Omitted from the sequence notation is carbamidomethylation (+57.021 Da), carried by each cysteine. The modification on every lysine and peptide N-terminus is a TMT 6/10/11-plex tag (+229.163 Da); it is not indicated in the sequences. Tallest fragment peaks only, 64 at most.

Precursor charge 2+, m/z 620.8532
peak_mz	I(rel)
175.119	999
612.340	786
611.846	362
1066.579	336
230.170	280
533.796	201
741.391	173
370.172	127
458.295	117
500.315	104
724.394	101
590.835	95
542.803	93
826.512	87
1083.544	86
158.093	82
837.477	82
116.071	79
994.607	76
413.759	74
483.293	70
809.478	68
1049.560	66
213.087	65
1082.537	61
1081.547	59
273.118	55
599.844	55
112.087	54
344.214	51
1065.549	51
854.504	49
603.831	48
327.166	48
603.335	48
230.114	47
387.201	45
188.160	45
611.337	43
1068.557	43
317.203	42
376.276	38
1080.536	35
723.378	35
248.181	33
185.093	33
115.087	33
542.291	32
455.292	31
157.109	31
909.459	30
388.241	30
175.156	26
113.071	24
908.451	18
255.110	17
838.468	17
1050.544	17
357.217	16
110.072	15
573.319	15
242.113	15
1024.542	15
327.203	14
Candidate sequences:
1. NRPSGIPDR: fairly high, 95%
Modifications: only the fixed ones
Molecular formula: C49[13C]4H90N17[15N]O16
Precursor mass error: +2.6 ppm
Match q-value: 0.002
Measured neutral mass: 1239.692 Da
Stretches of unproven order: P3-I6, P7-D8
Fragment matches: y1 = 175.119; p-NH3^2+ = 612.340; p-H2O^2+ = 611.846; b8 = 1066.579; cleaved tag = 230.170; b8^2+ = 533.796; y7 = 741.391; y3-NH3 = 370.172; b2 = 500.315; b5-NH3 = 724.394; a6 = 826.512; y1-NH3 = 158.093; b6-NH3 = 837.477; b2-NH3 = 483.293; b8-NH3 = 1049.560; internal PD = 213.087; y2-NH3 = 273.118; imm R-NH3 = 112.087; b1 = 344.214; b6 = 854.504; y3 = 387.201; y7-H2O = 723.378; internal PS = 185.093; y1-H2O = 157.109; internal PSG = 242.113

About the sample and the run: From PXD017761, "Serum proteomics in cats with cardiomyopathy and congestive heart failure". Organism: Felis catus. Enzymatic digestion was performed using trypsin. Instrument for these spectra: Q Exactive.